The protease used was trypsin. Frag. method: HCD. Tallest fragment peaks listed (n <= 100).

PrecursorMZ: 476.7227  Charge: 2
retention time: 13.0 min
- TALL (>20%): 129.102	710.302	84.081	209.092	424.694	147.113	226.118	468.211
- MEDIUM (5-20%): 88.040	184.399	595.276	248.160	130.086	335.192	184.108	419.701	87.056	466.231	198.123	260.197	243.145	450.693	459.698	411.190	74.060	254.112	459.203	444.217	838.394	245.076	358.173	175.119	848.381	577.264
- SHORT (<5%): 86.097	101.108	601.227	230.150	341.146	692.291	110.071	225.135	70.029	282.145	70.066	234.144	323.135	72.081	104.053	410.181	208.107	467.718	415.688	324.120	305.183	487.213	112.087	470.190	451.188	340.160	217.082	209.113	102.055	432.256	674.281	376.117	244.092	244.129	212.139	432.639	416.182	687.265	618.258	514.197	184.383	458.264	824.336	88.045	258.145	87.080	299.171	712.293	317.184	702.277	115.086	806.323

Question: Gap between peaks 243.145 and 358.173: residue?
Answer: Spacing 115.028 -> aspartate (D), residue mass 115.027.

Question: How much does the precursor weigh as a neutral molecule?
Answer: 951.431 Da, which is the difference m/z − 1.00728 multiplied by 2.

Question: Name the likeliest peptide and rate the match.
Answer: NKDEMSTK [0.99]

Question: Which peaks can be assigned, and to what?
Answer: [(147.113, "y1"), (248.160, "y2"), (335.192, "y3"), (466.231, "y4"), (595.276, "y5"), (710.302, "y6"), (838.394, "y7"), (419.701, "y7^2+"), (243.145, "b2"), (358.173, "b3"), (487.213, "b4"), (618.258, "b5"), (129.102, "y1-18"), (130.086, "y1-17"), (230.150, "y2-18"), (317.184, "y3-18"), (577.264, "y5-18"), (692.291, "y6-18"), (411.190, "y7-17^2+"), (225.135, "b2-18"), (226.118, "b2-17"), (340.160, "b3-18"), (341.146, "b3-17"), (470.190, "b4-17"), (601.227, "b5-17"), (87.056, "a1"), (467.718, "precursor-18^2+"), (468.211, "precursor-17^2+"), (217.082, "internal-DE-28"), (244.129, "internal-KD"), (245.076, "internal-DE"), (376.117, "internal-DEM"), (74.060, "immonium T"), (84.081, "immonium K-17"), (88.040, "immonium D"), (101.108, "immonium K"), (102.055, "immonium E"), (104.053, "immonium M")]

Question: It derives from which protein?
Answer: Plakophilin-3 (PKP3, Q9Y446), residues 688 to 695.

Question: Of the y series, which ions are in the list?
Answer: y1, y2, y3, y4, y5, y6 and y7.

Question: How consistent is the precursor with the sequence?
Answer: The expected m/z is 476.7238, making the error -2.4 ppm.